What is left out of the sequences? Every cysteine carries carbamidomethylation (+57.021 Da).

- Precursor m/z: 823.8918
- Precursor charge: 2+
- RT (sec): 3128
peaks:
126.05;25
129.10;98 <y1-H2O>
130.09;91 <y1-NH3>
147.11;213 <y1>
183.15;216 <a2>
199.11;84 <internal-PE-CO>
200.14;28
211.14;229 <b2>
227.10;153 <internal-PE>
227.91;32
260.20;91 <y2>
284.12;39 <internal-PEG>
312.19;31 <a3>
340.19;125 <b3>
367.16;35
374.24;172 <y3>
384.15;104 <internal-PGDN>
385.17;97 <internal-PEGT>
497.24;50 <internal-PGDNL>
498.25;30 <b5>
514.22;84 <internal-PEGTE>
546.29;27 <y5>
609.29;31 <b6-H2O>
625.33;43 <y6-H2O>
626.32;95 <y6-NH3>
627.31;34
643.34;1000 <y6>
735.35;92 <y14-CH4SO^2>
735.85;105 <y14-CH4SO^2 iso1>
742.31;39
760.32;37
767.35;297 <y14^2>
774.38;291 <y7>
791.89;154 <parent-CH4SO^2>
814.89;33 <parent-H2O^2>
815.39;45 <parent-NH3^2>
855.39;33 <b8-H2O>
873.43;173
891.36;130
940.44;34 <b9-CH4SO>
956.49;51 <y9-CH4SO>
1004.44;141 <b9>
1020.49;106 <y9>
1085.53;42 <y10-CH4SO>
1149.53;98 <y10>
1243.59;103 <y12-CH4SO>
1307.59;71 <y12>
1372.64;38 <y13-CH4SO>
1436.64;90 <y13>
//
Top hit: LPEGTEM[Oxidation]VMPGDNLK
Match confidence: almost certain, 99%
Lower-ranked matches: -
Calculated monoisotopic mass: 1645.7691 Da; Mass error: -0.1 ppm; Explained intensity: 90%; Backbone bonds with an ion: 11 of 14; Protein match: Elongation factor Tu (tuf1, A1B002); Measured neutral mass: 1645.769 Da; Order taken from the database: G4-T5, M7-V8, G11-D12

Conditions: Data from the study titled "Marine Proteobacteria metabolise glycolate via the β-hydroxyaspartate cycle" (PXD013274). This one is from Paracoccus denitrificans PD1222. The sample: strain: PD1222; material: cells; time: mid-exponential phase; extract: SDS lysate, tryptic peptides (SP3). Protein cleavage by trypsin. MS/MS acquired on Q Exactive.